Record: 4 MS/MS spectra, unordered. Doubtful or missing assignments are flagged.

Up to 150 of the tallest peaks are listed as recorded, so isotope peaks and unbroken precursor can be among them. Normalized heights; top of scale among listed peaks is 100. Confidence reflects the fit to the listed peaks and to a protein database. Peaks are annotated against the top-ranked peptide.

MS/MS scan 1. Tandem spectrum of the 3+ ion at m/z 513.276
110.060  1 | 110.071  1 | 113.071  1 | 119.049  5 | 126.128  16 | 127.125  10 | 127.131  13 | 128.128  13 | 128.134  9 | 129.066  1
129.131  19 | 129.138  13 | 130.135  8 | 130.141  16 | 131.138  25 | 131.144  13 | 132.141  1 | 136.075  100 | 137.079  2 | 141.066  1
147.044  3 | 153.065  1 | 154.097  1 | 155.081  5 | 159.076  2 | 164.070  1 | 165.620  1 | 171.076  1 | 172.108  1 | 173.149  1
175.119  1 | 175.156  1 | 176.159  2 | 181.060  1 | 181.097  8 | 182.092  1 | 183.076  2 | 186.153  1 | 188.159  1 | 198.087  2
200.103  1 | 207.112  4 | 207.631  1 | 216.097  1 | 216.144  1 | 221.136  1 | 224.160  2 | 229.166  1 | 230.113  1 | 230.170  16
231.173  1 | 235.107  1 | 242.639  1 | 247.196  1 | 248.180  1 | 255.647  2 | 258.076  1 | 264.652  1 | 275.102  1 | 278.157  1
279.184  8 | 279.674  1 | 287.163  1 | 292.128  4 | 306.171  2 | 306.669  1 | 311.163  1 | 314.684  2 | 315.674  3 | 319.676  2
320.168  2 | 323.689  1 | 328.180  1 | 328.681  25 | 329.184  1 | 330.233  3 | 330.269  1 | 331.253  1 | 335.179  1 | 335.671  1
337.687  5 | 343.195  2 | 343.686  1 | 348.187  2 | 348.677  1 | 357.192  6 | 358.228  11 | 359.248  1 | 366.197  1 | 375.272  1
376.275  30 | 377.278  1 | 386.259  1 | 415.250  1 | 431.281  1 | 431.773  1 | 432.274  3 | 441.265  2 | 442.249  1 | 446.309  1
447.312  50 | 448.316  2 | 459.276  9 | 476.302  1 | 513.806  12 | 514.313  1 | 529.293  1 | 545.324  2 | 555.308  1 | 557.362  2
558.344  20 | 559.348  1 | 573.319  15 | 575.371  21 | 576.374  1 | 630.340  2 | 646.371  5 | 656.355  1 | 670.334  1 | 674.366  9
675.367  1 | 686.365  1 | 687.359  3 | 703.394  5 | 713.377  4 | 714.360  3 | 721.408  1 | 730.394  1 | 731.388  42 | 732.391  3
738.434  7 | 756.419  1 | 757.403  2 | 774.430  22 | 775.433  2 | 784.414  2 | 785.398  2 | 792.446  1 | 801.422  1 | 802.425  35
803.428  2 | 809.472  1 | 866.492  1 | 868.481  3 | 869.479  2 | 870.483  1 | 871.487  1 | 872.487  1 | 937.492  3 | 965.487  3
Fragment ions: y1 = 376.28; b3 = 573.32; b4 = 674.37; b5 = 731.39; y1-NH3 = 359.25; b3-H2O = 555.31; b4-H2O = 656.36; b5-H2O = 713.38; b5-NH3 = 714.36; a3 = 545.32; a4 = 646.37; a5 = 703.39; whole tag = 230.17; reporter ion = 126.13; reporter ion = 127.13; reporter ion = 127.13; reporter ion = 128.13; reporter ion = 128.13; reporter ion = 129.13; reporter ion = 129.14; reporter ion = 130.14; reporter ion = 130.14; reporter ion = 131.14; reporter ion = 131.14; reporter ion isotope = 132.14; whole tag isotope = 231.17; y1 isotope = 377.28; b4 isotope = 675.37; b5 isotope = 732.39
Hits: {"(tmt)-SQQTGLSDDK(tmt) as its M+1 isotope": "40%", "something unlisted": "60%"}

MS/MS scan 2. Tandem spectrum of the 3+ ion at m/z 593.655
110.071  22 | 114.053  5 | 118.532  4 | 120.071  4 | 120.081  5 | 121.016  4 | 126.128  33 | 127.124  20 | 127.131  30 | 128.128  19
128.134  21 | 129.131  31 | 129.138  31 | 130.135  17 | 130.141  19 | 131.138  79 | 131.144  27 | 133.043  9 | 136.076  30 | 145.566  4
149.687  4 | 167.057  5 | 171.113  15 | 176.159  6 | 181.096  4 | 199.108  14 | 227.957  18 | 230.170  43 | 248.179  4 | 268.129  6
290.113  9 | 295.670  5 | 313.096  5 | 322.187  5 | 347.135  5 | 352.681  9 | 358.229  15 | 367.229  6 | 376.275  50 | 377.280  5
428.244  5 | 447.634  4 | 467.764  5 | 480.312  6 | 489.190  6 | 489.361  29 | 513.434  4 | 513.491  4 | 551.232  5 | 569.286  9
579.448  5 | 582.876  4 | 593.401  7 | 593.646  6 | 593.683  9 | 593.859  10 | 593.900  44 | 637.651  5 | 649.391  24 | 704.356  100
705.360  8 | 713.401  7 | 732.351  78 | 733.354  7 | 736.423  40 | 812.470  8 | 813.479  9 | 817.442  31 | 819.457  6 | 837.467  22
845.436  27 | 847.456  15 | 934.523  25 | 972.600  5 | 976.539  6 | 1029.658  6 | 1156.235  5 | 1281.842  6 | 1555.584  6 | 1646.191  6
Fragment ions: y1 = 376.28; y2 = 489.36; y3 = 649.39; y4 = 736.42; y5 = 837.47; y6 = 934.52; y6^2 = 467.76; b1 = 358.23; b4 = 569.29; b5 = 732.35; b6 = 845.44; y5-H2O = 819.46; a5 = 704.36; a6 = 817.44; internal PT-CO = 171.11; internal PT-H2O = 181.10; internal PT = 199.11; imm. C(cam) = 133.04; imm. Y = 136.08; whole tag = 230.17; reporter ion = 126.13; reporter ion = 127.12; reporter ion = 127.13; reporter ion = 128.13; reporter ion = 128.13; reporter ion = 129.13; reporter ion = 129.14; reporter ion = 130.14; reporter ion = 130.14; reporter ion = 131.14; reporter ion = 131.14; y1 isotope = 377.28; a5 isotope = 705.36; b5 isotope = 733.35
Hits: {"(tmt)-QGN(-nh3)GYIPTSC(cam)LK(tmt)": "70%", "something unlisted": "30%"}

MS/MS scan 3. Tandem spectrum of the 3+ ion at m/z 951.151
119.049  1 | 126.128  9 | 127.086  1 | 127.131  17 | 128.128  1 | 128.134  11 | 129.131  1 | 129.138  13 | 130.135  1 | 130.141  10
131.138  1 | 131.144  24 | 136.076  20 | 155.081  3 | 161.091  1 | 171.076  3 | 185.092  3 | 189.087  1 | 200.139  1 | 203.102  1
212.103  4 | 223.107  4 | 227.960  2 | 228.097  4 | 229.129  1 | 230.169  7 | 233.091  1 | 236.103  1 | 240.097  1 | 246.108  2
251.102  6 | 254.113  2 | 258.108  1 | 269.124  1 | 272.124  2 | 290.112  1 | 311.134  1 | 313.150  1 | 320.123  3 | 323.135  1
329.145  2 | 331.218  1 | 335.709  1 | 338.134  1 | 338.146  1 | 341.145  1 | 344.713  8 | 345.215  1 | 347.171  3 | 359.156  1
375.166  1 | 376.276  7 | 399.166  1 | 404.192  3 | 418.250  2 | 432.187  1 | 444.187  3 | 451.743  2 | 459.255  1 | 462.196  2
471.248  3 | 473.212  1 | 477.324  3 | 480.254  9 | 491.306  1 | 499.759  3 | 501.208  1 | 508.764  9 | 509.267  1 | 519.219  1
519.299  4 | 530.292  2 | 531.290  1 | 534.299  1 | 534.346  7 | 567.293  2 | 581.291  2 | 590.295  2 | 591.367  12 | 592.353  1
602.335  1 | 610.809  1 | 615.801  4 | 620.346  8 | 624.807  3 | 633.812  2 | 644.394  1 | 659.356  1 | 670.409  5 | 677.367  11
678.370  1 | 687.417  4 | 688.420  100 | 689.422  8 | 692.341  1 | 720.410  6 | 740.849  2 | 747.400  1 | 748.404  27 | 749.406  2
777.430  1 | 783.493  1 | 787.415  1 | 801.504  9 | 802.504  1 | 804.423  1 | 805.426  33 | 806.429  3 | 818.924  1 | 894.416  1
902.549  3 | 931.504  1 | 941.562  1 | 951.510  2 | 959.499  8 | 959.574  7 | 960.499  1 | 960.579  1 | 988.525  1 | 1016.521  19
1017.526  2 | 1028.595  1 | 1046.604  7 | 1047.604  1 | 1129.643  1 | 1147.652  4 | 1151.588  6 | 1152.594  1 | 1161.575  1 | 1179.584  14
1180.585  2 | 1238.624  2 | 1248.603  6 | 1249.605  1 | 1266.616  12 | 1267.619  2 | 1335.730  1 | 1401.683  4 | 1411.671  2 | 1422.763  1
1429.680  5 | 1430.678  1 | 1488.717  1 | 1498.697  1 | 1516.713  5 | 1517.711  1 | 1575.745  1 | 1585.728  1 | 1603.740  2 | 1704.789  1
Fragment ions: y1 = 376.28; y2 = 477.32; y3 = 534.35; y4 = 591.37; y5 = 688.42; y5^2 = 344.71; y6 = 801.50; y7 = 902.55; y8 = 959.57; y9 = 1046.60; y10 = 1147.65; y12 = 1335.73; y13 = 1422.76; b1 = 331.22; b2 = 418.25; b3 = 519.30; b4 = 620.35; b5 = 677.37; b6 = 748.40; b7 = 805.43; b9 = 959.50; b10 = 1016.52; b11 = 1179.58; b12 = 1266.62; b13 = 1429.68; b14 = 1516.71; b15 = 1603.74; b16 = 1704.79; y5-H2O = 670.41; y5-H2O^2 = 335.71; y6-H2O = 783.49; y8-H2O = 941.56; y9-H2O = 1028.60; y10-H2O = 1129.64; b4-H2O = 602.34; b5-H2O = 659.36; b7-H2O = 787.42; b11-H2O = 1161.58; b12-H2O = 1248.60; b13-H2O = 1411.67; b14-H2O = 1498.70; b15-H2O = 1585.73; a3 = 491.31; a4 = 592.35; a6 = 720.41; a7 = 777.43; a9 = 931.50; a10 = 988.53; a11 = 1151.59; a12 = 1238.62; a13 = 1401.68; a14 = 1488.72; a15 = 1575.75; internal GP-CO = 127.09; internal GP = 155.08; internal ST-CO = 161.09; internal ST-H2O = 171.08; internal TT-H2O = 185.09; internal ST = 189.09; internal TT = 203.10; internal GPG = 212.10; internal YS-CO = 223.11; internal TSG-H2O = 228.10; internal YS-H2O = 233.09; internal TSG = 246.11; internal YS = 251.10; internal GPGG = 269.12; internal PGGT = 313.15; internal SYS-H2O = 320.12; internal SYS = 338.13; internal PGGY = 375.17; internal PGGYS = 462.20; imm. Y = 136.08; whole tag = 230.17; reporter ion = 126.13; reporter ion = 127.13; reporter ion = 128.13; reporter ion = 128.13; reporter ion = 129.13; reporter ion = 129.14; reporter ion = 130.14; reporter ion = 130.14; reporter ion = 131.14; reporter ion = 131.14; y5^2 isotope = 345.22; b5 isotope = 678.37; y5 isotope = 689.42; b6 isotope = 749.41; y6 isotope = 802.50; b7 isotope = 806.43; b9 isotope = 960.50; y8 isotope = 960.58; b10 isotope = 1017.53; y9 isotope = 1047.60; a11 isotope = 1152.59; b11 isotope = 1180.59; b12-H2O isotope = 1249.61; b12 isotope = 1267.62; b13 isotope = 1430.68; b14 isotope = 1517.71
Hits: {"(tmt)-TSTTGAGPGGYSYSSTTSGTLPGGTK(tmt)": "75%", "something unlisted": "25%"}

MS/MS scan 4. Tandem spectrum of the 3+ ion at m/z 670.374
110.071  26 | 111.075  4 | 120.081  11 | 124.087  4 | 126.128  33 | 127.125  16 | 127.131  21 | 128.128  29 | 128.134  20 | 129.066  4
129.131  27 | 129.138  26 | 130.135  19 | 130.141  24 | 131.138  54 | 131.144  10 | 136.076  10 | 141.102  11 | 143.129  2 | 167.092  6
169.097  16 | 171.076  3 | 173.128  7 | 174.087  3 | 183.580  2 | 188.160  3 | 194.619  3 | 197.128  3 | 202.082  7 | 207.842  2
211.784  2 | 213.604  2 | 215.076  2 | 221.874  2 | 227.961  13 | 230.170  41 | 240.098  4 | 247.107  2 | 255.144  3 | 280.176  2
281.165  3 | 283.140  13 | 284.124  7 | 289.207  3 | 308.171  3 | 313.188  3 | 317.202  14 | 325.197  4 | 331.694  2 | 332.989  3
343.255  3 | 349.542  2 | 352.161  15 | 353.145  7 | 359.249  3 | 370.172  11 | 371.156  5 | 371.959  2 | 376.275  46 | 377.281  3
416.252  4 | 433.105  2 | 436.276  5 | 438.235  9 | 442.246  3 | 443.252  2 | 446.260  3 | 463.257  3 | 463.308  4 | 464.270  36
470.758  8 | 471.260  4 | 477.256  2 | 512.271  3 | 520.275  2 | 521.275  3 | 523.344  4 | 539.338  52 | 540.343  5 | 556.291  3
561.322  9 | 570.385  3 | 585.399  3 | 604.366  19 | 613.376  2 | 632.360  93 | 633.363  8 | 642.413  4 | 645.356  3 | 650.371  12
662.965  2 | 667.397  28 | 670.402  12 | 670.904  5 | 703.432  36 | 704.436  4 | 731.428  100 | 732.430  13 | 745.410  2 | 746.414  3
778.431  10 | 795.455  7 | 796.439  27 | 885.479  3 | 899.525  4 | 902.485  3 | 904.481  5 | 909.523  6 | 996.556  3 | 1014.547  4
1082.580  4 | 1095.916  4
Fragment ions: y1 = 376.28; y2 = 539.34; y3 = 667.40; y4 = 796.44; y5 = 909.52; y6 = 996.56; b1 = 317.20; b2 = 464.27; b3 = 561.32; b4 = 632.36; b5 = 731.43; b7 = 899.53; y1-NH3 = 359.25; y3-NH3 = 650.37; y4-H2O = 778.43; b2-H2O = 446.26; b9-H2O = 1082.58; a1 = 289.21; a2 = 436.28; a4 = 604.37; a5 = 703.43; internal PA-CO = 141.10; internal PA = 169.10; internal NS-CO = 174.09; internal VP = 197.13; internal NS = 202.08; internal PAN = 283.14; internal PANS = 370.17; imm. F = 120.08; imm. Y = 136.08; whole tag = 230.17; reporter ion = 126.13; reporter ion = 127.13; reporter ion = 127.13; reporter ion = 128.13; reporter ion = 128.13; reporter ion = 129.13; reporter ion = 129.14; reporter ion = 130.14; reporter ion = 130.14; reporter ion = 131.14; reporter ion = 131.14; y1 isotope = 377.28; y2 isotope = 540.34; b4 isotope = 633.36; a5 isotope = 704.44; b5 isotope = 732.43
Hits: {"(tmt)-SFPAVPANSLQ(deam)QYK(tmt)": "98%"}
Modifications: a TMT 6/10/11-plex tag on the N-terminus, deamidation on Q11 and a TMT 6/10/11-plex tag on K14
Formula: C87[13C]8H147N19[15N]2O26
Protein: Vitellogenin-1 (Yp1, P02843)
Taxon: Drosophila melanogaster

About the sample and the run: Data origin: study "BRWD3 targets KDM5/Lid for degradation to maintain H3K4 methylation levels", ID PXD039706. organism=Drosophila melanogaster. Sample details: material: embryos; time: 18-24 h after egg laying; extract: anti-HA immunoprecipitation; mixed conditions: BRWD3-HA IP and Oregon-R control IP, 3 replicates each. Proteins were subjected to digestion with trypsin. MS instrument: Orbitrap Fusion | fragmentation: HCD.